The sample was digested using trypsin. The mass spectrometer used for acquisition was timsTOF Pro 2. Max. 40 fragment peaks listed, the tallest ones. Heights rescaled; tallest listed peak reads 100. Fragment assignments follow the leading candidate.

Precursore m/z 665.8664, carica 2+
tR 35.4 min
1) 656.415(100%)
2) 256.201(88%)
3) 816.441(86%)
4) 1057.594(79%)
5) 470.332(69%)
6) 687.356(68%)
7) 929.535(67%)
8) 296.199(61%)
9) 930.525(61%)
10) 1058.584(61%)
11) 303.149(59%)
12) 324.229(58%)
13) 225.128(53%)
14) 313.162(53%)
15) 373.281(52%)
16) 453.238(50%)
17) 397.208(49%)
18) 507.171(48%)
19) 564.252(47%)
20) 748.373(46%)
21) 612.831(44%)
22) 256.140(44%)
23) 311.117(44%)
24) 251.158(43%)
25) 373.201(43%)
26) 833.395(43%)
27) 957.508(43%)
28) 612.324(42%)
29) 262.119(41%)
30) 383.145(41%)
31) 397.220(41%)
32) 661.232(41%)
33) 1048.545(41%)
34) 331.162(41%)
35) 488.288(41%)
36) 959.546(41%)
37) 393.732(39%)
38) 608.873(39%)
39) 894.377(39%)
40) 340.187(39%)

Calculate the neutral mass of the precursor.
1329.718 Da; that is (m/z − 1.00728) times 2.

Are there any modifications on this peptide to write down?
Reportable modification: yes; carbamidomethylation on C6.

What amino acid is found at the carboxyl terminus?
K = lysine.

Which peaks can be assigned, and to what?
373.281  y3+ +LLK
470.332  y4+ +P
656.415  y5+ +W
816.441  y6+ +C[+57.0215]
929.535  y7+ +L
1057.594  y8+ +Q
324.229  internal PLL
331.162  internal TTQ

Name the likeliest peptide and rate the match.
ATTQLC[+57.0215]WPLLK 99%